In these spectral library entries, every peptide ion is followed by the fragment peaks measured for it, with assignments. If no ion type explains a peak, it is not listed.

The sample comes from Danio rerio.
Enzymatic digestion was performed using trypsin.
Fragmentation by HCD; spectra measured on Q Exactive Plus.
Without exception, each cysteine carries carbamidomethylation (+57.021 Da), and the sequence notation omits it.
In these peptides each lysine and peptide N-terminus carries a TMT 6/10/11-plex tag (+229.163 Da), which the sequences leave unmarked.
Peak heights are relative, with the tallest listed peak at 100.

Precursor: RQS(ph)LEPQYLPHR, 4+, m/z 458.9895
136.075   66 imm Y
175.118   37 y1
205.118   6 y3^2
226.118   14 int(PQ)
235.118   13 int(PH)
292.176   4 b3-H3PO4^2
312.176   15 y2
341.167   7 b3^2
348.720   28 b4-H3PO4^2
389.181   6 int(PQY)
391.218   5 y3-H2O
392.202   13 y3-NH3
409.228   100 y3
413.241   25 b5-H3PO4^2
461.764   6 b6-H3PO4^2
462.229   62 b5^2
510.756   8 b6^2
522.312   6 y4
525.796   21 b7-H3PO4^2
574.784   46 b7^2
607.328   9 b8-H3PO4^2
656.313   5 b8^2
685.372   11 y5
825.470   7 b5-H3PO4
923.446   6 b5
Est. probability: 99%

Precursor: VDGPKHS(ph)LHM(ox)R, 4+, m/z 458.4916
110.071   100 imm H
112.087   8 imm R-NH3
175.118   29 y1
230.169   33 cleaved tag
258.155   9 y2-CH4SO
364.888   7 b6^3
389.690   7 y6-H3PO4^2
395.213   17 y3-CH4SO
433.995   70 p-H3PO4^4
434.246   81 p-H3PO4^4 iso1
442.490   12 p-CH4SO^4
444.263   59 b2
478.300   53 b5^2
501.284   22 b3
546.830   9 b6^2
637.881   12 b8-H3PO4^2
Est. probability: 98%